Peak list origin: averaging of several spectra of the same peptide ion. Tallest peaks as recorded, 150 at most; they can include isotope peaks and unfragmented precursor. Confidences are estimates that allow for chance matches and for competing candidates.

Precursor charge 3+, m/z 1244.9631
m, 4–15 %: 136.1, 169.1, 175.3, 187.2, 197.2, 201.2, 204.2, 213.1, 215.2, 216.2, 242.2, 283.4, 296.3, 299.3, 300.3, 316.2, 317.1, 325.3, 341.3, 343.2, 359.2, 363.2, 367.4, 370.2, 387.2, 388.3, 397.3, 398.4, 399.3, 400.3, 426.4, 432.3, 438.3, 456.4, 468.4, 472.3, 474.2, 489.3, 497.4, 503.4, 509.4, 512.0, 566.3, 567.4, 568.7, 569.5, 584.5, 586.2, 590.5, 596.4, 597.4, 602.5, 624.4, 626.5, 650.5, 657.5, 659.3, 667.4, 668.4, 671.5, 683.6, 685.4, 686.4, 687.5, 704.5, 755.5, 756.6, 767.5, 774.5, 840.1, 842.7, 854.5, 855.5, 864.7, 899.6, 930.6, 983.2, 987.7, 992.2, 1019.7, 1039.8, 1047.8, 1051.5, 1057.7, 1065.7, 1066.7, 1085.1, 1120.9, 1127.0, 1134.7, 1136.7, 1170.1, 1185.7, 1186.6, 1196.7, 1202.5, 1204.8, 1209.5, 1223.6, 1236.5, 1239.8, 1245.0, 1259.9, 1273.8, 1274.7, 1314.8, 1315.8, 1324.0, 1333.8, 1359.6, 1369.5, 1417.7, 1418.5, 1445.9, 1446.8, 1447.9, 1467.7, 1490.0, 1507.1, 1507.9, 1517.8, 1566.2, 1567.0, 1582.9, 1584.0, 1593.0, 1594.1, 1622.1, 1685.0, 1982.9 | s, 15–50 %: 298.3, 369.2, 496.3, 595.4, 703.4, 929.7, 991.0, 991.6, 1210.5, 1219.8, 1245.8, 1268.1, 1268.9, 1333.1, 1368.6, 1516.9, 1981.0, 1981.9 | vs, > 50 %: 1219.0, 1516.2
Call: DVTASQTPVVAEVPSGTIPSLTHMEQQPEINITSR, probability 99%
Elemental formula: C159H262N44O57S; Monoisotopic mass: 3731.8676 Da; Matched intensity: 42%
Fragment assignments: 175.3: y1, 187.2: a2, 197.2: b2-18, 215.2: b2, 298.3: b3-18, 316.2: b3, 363.2: y3, 369.2: b4-18, 387.2: b4, 474.2: b5, 590.5: y5, 602.5: b6, 685.4: b7-18 or y6-18, 686.4: b7-17 or y6-17, 703.4: y6 or b7, 899.6: b9, 929.7: y8, 930.6: y8 13C, 991.0: y17^2, 1047.8: y18^2, 1051.5: b11-18, 1057.7: y9, 1170.1: y21^2, 1185.7: y10, 1210.5: b24^2, 1219.0: y22^2, 1268.1: y23^2, 1274.7: b25^2, 1314.8: y11, 1315.8: y11 13C, 1324.0: y24-18^2, 1333.1: y24^2, 1368.6: y25^2, 1417.7: y26^2, 1445.9: y12, 1446.8: y12 13C, 1507.1: b29-18^2 or y28-18^2, 1516.2: y28^2 or b29^2, 1582.9: y13, 1584.0: y13 13C, 1981.0: y17, 1981.9: y17 13C

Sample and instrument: Sample from Zea mays. Acquired with HCD fragmentation. MS2 resolution: low (0.5 m/z tolerance).